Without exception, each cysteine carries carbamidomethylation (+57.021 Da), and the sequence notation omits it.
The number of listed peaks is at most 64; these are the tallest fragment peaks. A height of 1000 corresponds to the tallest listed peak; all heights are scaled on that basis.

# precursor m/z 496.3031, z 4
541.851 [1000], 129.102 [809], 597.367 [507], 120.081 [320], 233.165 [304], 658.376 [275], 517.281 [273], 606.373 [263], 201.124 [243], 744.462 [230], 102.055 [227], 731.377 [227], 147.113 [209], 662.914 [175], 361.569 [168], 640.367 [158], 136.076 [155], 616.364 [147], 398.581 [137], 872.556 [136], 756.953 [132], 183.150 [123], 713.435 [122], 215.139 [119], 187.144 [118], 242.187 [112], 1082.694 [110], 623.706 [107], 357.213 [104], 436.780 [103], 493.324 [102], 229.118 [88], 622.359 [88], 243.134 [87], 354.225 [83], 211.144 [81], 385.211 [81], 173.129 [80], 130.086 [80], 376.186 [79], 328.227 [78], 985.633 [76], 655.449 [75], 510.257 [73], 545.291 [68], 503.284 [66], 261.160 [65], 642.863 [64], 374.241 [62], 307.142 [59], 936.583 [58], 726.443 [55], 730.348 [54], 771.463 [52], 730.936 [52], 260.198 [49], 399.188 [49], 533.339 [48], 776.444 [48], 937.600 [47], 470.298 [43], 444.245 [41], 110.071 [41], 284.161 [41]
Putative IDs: {"IKDLSTIEPLKKLENLK": "99%"}
Chemical formula: C90H160N22O27
Precursor mass error: +0.5 ppm
Matched intensity: 71%
Cleavages seen: 16 of 16
Protein's organism: Homo sapiens
Precursor neutral mass: 1981.183 Da
Order taken from the database: none
Assigned peaks:
102.055 immonium E
129.102 y(1)-H2O
130.086 y(1)-NH3
147.113 y(1)
173.129 int. LS-CO
183.150 int. PL-CO
187.144 int. TI-CO
201.124 int. LS
211.144 int. PL
215.139 int. TI
229.118 int. DL
242.187 b(2)
243.134 int. IE
260.198 y(2)
357.213 b(3)
361.569 y(9)+++
374.241 y(3)
436.780 y(7)++
444.245 int. KDLS
470.298 b(4)
493.324 y(8)++
503.284 y(4)
533.339 y(9)-NH3++
541.851 y(9)++
597.367 y(10)-H2O++
606.373 y(10)++
616.364 y(5)
623.706 y(16)+++
640.367 b(6)-H2O
658.376 b(6)
662.914 y(11)++
713.435 y(12)++
744.462 y(6)
756.953 y(13)++
771.463 b(7)
872.556 y(7)
985.633 y(8)
1082.694 y(9)

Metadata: The biological source of the sample is Homo sapiens. Protein cleavage by trypsin. Ion dissociation was performed by HCD.